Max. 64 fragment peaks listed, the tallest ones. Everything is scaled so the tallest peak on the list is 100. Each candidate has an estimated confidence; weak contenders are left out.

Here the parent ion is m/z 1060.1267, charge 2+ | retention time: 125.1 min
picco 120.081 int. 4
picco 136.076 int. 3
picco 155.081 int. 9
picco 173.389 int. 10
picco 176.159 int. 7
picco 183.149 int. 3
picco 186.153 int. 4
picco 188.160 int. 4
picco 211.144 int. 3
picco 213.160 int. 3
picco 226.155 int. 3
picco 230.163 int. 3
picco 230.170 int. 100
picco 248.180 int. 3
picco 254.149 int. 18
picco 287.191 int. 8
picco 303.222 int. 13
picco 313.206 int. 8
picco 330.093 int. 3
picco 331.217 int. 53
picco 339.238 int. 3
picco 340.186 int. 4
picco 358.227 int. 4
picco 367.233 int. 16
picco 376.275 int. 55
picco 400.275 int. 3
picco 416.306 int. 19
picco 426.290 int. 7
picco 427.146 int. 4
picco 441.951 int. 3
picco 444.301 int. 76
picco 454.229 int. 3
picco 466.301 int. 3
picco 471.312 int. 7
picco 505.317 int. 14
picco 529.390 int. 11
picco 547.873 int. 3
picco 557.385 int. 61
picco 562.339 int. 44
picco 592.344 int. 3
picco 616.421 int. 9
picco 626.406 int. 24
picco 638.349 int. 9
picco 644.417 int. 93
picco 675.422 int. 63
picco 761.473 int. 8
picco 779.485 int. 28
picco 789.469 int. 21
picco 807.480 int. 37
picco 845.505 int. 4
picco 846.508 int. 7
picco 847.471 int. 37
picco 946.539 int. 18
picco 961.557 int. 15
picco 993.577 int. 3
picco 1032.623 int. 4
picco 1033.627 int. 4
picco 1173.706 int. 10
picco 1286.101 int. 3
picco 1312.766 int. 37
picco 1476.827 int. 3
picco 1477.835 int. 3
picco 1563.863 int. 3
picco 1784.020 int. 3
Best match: (tmt)-TLLSYPGVLVGDIGEK(tmt), very strong
Modified residues: a TMT 6/10/11-plex tag on the N-terminus and a TMT 6/10/11-plex tag on K16
Mass error: +2.2 ppm
Intensity explained: 85%
Cleavages seen: 12 of 15
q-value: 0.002
Measured neutral mass: 2118.239 Da
Residues the ladder does not order: P6-G7, V8-L9, G11-D12
Explained peaks:
- y1, 376.28
- y2, 505.32
- y3, 562.34
- y4, 675.42
- y6, 847.47
- y7, 946.54
- y11, 1312.77
- b1, 331.22
- b2, 444.30
- b3, 557.39
- b4, 644.42
- b5, 807.48
- b7, 961.56
- b9, 1173.71
- b2-H2O, 426.29
- b4-H2O, 626.41
- b5-H2O, 789.47
- a1, 303.22
- a2, 416.31
- a3, 529.39
- a4, 616.42
- a5, 779.49
- internal-PG, 155.08
- internal-VL, 213.16
- internal-PGV, 254.15
- internal-PGVL, 367.23
- internal-PGVLV, 466.30
- Y immonium, 136.08
- intact tag, 230.17

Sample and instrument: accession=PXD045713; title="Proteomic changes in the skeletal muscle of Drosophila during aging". The sample analysed here came from Drosophila melanogaster. Proteolysis was carried out with trypsin. The peptide ions were fragmented by HCD; the mass spectrometer was Orbitrap Fusion.